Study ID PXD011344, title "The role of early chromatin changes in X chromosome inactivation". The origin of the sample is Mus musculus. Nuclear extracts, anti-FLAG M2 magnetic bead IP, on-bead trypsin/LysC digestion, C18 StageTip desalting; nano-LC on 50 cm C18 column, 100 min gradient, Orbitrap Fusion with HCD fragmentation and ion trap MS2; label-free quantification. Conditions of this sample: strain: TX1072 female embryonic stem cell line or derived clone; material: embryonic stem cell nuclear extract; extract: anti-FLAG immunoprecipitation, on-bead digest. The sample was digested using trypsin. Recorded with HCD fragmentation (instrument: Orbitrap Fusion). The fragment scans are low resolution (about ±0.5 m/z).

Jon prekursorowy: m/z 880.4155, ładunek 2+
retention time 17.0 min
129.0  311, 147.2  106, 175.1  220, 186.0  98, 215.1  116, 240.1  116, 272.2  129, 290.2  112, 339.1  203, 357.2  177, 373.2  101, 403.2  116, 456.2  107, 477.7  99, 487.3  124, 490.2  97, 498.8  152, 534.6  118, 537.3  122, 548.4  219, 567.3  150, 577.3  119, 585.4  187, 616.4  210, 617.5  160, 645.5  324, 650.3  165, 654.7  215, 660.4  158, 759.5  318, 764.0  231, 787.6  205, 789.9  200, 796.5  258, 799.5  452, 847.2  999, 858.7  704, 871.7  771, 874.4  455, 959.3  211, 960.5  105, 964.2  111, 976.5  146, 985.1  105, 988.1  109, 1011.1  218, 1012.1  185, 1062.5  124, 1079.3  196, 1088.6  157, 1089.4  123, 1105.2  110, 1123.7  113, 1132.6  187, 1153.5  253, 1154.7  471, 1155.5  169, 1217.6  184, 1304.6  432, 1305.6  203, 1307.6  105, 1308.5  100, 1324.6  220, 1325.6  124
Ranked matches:
1. EINVSEETHAYSQPR, probability 99%
Mods: none | Molecular formula: C74H114N22O28 | Cleavages seen: 11 of 14 | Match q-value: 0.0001 | Organism: Mus musculus | Observed mass: 1758.816 Da | Stretches of unproven order: E1-I2, H9-A10, S12-Q13
Peak annotations: 871.7: p-18^2+ | 858.7: y7 | 1304.6: y11 | 759.5: y13^2+ | 175.1: y1 | 959.3: y8 | 339.1: b3-18 | 1305.6: y11 M+1 | 1217.6: y10 | 357.2: b3 | 650.3: y5 | 1088.6: y9 | 272.2: y2 | 487.3: y4 | 1089.4: y9 M+1 | 215.1: a2 | 456.2: b4